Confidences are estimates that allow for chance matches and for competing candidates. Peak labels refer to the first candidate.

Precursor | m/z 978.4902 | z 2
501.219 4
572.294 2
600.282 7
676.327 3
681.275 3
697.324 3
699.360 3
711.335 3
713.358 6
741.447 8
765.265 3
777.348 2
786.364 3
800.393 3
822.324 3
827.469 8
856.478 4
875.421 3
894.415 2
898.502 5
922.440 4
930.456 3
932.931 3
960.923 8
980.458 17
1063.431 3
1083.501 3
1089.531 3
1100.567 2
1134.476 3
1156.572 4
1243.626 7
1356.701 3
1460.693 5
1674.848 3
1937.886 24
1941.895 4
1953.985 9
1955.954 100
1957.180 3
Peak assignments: 501.219 [b4]; 600.282 [b5]; 713.358 [b6]; 741.447 [y7]; 800.393 [b7]; 856.478 [y8]; 1156.572 [y11]; 1243.626 [y12]; 1356.701 [y13]
Interpretation: WGQEVISGNEDPEGVVLK [0.90]
Molecular formula: C86H134N22O30
Calculated mass: 1954.9636 Da
Explained intensity: 16%
Backbone bonds with an ion: 6 of 17
Measured neutral mass: 1954.966 Da

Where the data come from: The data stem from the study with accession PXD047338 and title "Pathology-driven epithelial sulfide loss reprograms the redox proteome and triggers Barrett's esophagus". Source species: Homo sapiens. Sample details: material: esophageal biopsy. The sample was digested using trypsin. The data come from timsTOF Pro 2.